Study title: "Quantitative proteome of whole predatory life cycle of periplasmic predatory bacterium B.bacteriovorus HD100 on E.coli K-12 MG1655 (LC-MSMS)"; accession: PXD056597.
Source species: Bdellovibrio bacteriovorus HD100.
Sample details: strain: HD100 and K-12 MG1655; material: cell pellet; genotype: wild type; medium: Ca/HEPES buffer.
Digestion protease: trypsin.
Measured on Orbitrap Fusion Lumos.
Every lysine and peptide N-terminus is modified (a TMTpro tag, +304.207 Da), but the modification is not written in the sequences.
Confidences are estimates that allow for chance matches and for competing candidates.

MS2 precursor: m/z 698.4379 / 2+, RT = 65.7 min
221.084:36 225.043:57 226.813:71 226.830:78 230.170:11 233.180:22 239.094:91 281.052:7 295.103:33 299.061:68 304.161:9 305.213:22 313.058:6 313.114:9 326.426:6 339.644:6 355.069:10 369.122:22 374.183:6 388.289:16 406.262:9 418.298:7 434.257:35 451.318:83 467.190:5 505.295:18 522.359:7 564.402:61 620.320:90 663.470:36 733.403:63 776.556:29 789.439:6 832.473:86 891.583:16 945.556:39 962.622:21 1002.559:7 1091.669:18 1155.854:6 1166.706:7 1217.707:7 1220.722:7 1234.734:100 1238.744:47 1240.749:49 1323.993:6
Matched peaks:
305.213 tag ion
406.262 a1
434.257 b1
451.318 y1
505.295 b2
564.402 y2
620.320 b3
663.470 y3
733.403 b4
776.556 y4
832.473 b5
891.583 y5
945.556 b6
962.622 y6
First choice: EADLVLK, probability 99%
Error: -1.3 ppm | Cleavages seen: 6 of 6 | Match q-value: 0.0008 | From protein: N-acetylmuramoyl-L-alanine amidase (amiC, Q6MJS0) | Species: Bdellovibrio bacteriovorus | Neutral mass: 1394.861 Da | Residues whose order the peaks leave open: none